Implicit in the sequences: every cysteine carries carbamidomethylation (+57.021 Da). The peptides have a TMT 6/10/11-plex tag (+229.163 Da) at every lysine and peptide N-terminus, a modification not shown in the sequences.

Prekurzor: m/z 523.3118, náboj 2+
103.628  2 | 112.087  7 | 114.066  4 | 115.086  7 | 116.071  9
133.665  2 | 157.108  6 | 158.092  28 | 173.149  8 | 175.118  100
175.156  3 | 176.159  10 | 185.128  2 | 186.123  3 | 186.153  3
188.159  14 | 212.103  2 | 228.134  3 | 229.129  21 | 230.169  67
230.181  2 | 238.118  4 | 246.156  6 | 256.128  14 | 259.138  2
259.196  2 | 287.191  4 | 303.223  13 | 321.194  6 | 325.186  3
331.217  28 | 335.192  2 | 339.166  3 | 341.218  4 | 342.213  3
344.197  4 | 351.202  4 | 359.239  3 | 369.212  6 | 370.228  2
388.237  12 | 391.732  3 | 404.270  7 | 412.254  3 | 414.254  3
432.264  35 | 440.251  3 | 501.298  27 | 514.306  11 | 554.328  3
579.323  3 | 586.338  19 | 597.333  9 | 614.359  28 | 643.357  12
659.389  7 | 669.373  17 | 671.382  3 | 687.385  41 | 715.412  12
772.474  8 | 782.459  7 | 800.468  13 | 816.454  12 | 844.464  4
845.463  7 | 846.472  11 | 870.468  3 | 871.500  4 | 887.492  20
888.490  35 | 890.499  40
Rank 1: TTPGTLAR
Chance of being right: 0.99
Modifications: only the fixed ones | Calculated monoisotopic mass: 1044.6130 Da | Precursor error: -3.8 ppm | Bond coverage: 6 of 7 | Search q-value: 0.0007 | Residues whose order the peaks leave open: P3-G4
Fragment ions: 112.087 -> R-NH3 immonium; 157.108 -> y1-H2O; 158.092 -> y1-NH3; 175.118 -> y1; 185.128 -> internal LA; 229.129 -> y2-NH3; 230.169 -> whole tag; 238.118 -> internal TPG-H2O; 246.156 -> y2; 256.128 -> internal TPG; 303.223 -> a1; 331.217 -> b1; 342.213 -> y3-NH3; 359.239 -> y3; 369.212 -> internal PGTL; 404.270 -> a2; 414.254 -> b2-H2O; 432.264 -> b2; 440.251 -> internal PGTLA; 514.306 -> parent-H2O++; 586.338 -> b4; 597.333 -> y6-NH3; 614.359 -> y6; 659.389 -> a5; 669.373 -> b5-H2O; 687.385 -> b5; 715.412 -> y7; 772.474 -> a6; 782.459 -> b6-H2O; 800.468 -> b6; 871.500 -> b7

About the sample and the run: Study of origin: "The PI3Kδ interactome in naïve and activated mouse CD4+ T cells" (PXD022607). The material is from Mus musculus. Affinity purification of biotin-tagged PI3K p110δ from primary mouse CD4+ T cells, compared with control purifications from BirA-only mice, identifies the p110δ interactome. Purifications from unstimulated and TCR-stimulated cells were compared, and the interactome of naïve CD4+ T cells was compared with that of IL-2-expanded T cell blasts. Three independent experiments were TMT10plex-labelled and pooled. Conditions of this sample: material: CD4+ T cell blasts; extract: streptavidin affinity purification; mixed: p110δ-AviTag vs control pull-down, unstimulated vs TCR-stimulated. The digest was prepared with trypsin. Instrument: Q Exactive Plus; fragmentation: HCD.